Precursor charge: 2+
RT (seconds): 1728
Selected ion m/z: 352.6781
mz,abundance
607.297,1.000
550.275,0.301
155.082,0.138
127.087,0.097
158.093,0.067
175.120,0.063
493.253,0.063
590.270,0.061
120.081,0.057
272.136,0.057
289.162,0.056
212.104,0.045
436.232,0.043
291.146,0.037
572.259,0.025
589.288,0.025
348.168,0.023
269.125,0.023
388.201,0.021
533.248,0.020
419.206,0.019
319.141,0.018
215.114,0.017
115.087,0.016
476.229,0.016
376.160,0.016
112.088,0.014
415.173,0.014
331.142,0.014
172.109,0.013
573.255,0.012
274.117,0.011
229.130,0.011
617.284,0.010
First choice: PGGGFGGR 0.99
PTMs: none
Formula: C30H45N11O9
Theoretical neutral mass: 703.3402 Da
Intensity explained: 90%
Backbone bonds with an ion: 6 of 7
Stretches of unproven order: none
Assignments:
175.120: y1
289.162: y3
436.232: y4
493.253: y5
550.275: y6
607.297: y7
155.082: b2
212.104: b3
269.125: b4
158.093: y1-NH3
215.114: y2-NH3
272.136: y3-NH3
419.206: y4-NH3
476.229: y5-NH3
533.248: y6-NH3
590.270: y7-NH3
127.087: a2
319.141: int GGGF
112.088: imm. R-NH3
120.081: imm. F

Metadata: This one is from Homo sapiens. Which fragmentation method? HCD.